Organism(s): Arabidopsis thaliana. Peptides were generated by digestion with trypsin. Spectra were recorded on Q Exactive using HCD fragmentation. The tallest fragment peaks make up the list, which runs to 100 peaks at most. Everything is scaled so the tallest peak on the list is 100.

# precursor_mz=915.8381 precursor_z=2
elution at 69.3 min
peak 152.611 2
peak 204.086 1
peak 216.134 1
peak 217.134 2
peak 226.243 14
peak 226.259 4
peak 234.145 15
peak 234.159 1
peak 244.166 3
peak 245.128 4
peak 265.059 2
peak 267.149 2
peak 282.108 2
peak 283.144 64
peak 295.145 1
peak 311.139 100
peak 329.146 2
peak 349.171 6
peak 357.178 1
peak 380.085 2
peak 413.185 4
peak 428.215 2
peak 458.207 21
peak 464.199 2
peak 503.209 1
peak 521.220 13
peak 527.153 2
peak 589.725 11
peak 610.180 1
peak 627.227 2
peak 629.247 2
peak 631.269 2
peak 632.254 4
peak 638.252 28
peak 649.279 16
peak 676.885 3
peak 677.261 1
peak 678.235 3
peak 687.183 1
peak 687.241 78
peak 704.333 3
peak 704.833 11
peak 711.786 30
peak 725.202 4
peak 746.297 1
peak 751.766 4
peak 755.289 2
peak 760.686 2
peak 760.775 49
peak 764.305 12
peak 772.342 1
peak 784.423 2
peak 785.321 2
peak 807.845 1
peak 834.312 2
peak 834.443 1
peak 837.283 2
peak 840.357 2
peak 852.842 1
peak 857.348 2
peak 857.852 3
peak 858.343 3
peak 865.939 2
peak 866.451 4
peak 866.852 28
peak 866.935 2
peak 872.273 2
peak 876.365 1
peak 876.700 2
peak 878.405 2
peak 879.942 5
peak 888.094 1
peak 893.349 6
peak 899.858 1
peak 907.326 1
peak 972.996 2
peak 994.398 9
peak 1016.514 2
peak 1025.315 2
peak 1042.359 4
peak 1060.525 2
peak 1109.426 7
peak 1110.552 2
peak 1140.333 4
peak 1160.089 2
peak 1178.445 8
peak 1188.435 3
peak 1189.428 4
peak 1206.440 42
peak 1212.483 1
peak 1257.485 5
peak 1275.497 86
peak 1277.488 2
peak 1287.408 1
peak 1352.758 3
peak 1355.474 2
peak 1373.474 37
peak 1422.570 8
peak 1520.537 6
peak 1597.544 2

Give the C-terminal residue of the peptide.
Lysine, symbol K.

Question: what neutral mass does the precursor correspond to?
The value is 1829.662 Da, the product of (m/z − 1.00728) and 2.

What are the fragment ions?
y2 +SK at 234.145, y3 +D at 349.171, y4 +D at 464.199, y5 +G at 521.220, y6 +Q at 649.279, y7 +D at 764.305, y8 +E at 893.349, y9 +T at 994.398, y10 +D at 1109.426, y12 +PS[+79.9663] at 1373.474, y12 2+ at 687.241, y13 +F at 1520.537, y13 2+ at 760.775, y14 2+ +F at 834.312, b2 +YF at 311.139, b3 +F at 458.207, b6 +PS[+79.9663]D at 837.283, b13 at 1597.544, y2-H2O at 216.134, y5-H2O at 503.209, y6-H2O at 631.269, y6-NH3 at 632.254, y7-H2O at 746.297, y11-H3PO4 at 1178.445, y11-H3PO4 2+ at 589.725, y12-H3PO4 at 1275.497, y12-H2O at 1355.474, y12-H3PO4 2+ at 638.252, y12-H2O 2+ at 678.235, y13-H3PO4 at 1422.570, y13-H3PO4 2+ at 711.786, y13-H2O 2+ at 751.766, y14-H3PO4 2+ at 785.321, b7-H3PO4 at 840.357, b10-H3PO4 at 1212.483, a2 at 283.144, prec-H3PO4 2+ at 866.852, prec-NH3 2+ at 907.326, int(FP-CO) at 217.134, int(FP) at 245.128, int(PS[+79.9663]) at 265.059, int(FF-CO) at 267.149, int(FF) at 295.145, int(PS[+79.9663]D) at 380.085, int(FPS[+79.9663]D) at 527.153, int(PS[+79.9663]DTE) at 610.180, int(PS[+79.9663]DTED) at 725.202

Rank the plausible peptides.
YFFPS[+79.9663]DTEDQGDDSK 0.99